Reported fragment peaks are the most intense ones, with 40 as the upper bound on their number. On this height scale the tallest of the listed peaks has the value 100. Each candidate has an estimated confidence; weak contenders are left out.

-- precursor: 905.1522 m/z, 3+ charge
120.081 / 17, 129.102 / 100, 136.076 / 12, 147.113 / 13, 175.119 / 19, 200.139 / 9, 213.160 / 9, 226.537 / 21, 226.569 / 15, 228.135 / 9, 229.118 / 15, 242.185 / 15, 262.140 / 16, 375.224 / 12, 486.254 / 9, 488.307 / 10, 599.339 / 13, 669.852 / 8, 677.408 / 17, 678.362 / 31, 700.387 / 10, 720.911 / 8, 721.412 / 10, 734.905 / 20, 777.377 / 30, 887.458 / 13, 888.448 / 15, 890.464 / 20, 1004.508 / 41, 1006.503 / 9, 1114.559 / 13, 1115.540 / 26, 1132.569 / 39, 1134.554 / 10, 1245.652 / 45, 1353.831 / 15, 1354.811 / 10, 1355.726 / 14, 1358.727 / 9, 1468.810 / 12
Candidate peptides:
- LKDEITKLDNANILQNIC(+57.02)ELLDK [99%]
PTMs: carbamidomethylation on C18
Theoretical neutral mass: 2712.4368 Da
Cleavages seen: 14 of 22
Protein: Diguanylate cyclase (GGDEF) domain-containing protein (Ferpe_1152, H9UCK9)
Location: 164-186
Organism: Fervidobacterium pennivorans
Stretches of unproven order: L1-K2, D3-E4, K7-N12, C18-E19
Matched peaks: 147.113 = y1+; 262.140 = y2+; 375.224 = y3+; 488.307 = y4+; 777.377 = y6+; 890.464 = y7+; 1004.508 = y8+; 1132.569 = y9+; 1245.652 = y10+; 1358.727 = y11+; 242.185 = b2+; 486.254 = b4+; 599.339 = b5+; 700.387 = b6+; 1355.726 = b12+; 678.362 = b12++; 1468.810 = b13+; 734.905 = b13++; 129.102 = y1-H2O+; 1114.559 = y9-H2O+; 1115.540 = y9-NH3+; 669.852 = b12-NH3++; 200.139 = int(NI-CO); 228.135 = int(NI); 229.118 = int(LD)

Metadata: This sample is of Fervidobacterium pennivorans DSM 9078 origin. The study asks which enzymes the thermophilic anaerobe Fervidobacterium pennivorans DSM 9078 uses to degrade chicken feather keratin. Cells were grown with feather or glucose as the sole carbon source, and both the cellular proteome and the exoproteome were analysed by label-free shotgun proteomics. Conditions of this sample: strain: DSM 9078; genome: CP003260. Digestion of the proteins employed trypsin. Instrument of acquisition: Orbitrap Exploris 480.